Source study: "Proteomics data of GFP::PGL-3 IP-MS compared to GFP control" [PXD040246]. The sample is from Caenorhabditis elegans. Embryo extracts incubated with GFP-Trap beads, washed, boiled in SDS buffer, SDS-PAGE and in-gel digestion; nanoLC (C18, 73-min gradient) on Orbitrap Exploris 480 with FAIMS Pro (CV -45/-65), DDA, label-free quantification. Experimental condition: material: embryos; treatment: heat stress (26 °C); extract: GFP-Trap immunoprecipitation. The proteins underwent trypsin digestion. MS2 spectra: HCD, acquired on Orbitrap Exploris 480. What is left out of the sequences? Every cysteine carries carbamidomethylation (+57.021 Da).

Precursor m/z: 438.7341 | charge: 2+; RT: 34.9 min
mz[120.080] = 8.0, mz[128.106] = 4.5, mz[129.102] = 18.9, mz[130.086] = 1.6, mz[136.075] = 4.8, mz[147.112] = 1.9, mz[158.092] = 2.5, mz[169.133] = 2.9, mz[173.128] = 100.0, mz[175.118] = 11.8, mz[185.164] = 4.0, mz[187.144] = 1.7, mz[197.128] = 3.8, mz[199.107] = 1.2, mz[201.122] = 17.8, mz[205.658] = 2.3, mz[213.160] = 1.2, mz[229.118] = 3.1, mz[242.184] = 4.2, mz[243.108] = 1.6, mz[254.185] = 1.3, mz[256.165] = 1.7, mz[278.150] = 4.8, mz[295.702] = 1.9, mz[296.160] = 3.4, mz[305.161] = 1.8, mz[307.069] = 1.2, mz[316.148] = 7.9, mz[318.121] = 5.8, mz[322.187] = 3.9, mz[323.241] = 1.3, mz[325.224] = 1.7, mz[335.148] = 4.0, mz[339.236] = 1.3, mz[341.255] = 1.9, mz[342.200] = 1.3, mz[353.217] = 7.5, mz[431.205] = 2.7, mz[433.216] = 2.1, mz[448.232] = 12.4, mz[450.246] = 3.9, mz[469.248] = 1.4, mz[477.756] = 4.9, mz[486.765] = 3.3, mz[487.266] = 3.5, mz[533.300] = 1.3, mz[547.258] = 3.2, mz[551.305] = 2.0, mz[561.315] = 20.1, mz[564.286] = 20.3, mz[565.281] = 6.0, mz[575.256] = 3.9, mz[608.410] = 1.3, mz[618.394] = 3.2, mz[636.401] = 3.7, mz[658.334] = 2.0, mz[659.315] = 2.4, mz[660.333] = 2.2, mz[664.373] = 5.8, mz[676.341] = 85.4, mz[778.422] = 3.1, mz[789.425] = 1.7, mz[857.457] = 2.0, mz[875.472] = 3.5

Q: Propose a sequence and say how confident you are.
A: {"SIDLLCR": "confident"}

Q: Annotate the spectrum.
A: y1 = 175.118, y2 = 335.148, y3 = 448.232, y4 = 561.315, y5 = 676.341, y6 = 789.425, b2 = 201.122, b3 = 316.148, y1-NH3 = 158.092, y2-NH3 = 318.121, y3-NH3 = 431.205, y5-H2O = 658.334, y5-NH3 = 659.315, a2 = 173.128, internal-ID = 229.118, internal-IDL = 342.200